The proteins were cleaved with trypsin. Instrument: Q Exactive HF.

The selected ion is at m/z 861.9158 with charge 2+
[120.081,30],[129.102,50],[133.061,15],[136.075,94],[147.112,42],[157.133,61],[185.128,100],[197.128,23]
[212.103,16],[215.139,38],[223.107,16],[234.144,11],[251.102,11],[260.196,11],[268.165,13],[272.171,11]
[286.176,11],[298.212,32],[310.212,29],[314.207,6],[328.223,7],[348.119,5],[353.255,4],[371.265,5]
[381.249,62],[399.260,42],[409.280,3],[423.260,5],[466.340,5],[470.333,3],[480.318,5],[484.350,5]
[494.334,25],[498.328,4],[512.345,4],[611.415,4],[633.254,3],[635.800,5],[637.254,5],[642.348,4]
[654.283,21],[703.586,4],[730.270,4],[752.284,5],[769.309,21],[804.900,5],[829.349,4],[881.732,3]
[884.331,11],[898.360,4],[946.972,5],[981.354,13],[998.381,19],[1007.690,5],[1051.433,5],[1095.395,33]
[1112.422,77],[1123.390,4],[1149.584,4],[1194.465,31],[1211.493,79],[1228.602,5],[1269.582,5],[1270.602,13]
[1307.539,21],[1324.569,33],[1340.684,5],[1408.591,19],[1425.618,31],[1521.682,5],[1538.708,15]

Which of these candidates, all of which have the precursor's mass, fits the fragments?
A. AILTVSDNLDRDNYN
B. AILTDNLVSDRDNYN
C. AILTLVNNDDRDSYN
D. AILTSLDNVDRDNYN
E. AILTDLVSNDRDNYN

Result: C, AILTLVNNDDRDSYN. How many b and y ions match? 8 for A, 7 for B, 16 for C, 7 for D and 7 for E.

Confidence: firm
Peak labels: b2 (185.128); imm(Y) (136.075); y10 (1211.493); y9 (1112.422); b4-H2O (381.249); a2 (157.133); b4 (399.260); LT internal (215.139); y11 (1324.569); y9-NH3 (1095.395); b3 (298.212); y10-NH3 (1194.465); y12 (1425.618); ILT-H2O internal (310.212); b5-H2O (494.334); LT-H2O internal (197.128); y5 (654.283); y6 (769.309); y11-NH3 (1307.539); y8 (998.381); y12-NH3 (1408.591); SY-CO internal (223.107); y1 (133.061); y13 (1538.708); y8-NH3 (981.354); SY internal (251.102); y7 (884.331); ILT internal (328.223); TLV internal (314.207); b12 (1340.684); y5-NH3 (637.254); y6-NH3 (752.284); a4 (371.265); a5 (484.350); y13-NH3 (1521.682); b5 (512.345); b6 (611.415)